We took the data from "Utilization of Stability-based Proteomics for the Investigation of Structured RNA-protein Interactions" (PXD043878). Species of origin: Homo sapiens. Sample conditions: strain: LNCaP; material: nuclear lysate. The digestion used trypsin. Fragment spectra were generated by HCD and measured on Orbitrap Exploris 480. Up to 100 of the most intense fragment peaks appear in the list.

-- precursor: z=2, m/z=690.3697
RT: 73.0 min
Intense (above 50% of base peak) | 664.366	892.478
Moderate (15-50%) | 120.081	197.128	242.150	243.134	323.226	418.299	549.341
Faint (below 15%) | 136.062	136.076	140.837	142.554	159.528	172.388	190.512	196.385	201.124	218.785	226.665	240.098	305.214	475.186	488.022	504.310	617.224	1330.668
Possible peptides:
1. [TMTpro]-LMDLDVEQL, probable, 95%
Modified residues: a TMTpro tag on the N-terminus | Mass error: -6.5 ppm | Bonds covered: 4 of 8 | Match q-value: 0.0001 | Protein match: Proliferating cell nuclear antigen (PCNA, P12004) | Neutral mass: 1378.725 Da | Residues whose order the peaks leave open: L4-D5, V6-L9
Explained peaks: 242.150 [y2-H2O], 243.134 [y2-NH3], 305.214 [whole tag], 418.299 [b1], 475.186 [internal-MDLD], 549.341 [b2], 664.366 [b3], 892.478 [b5]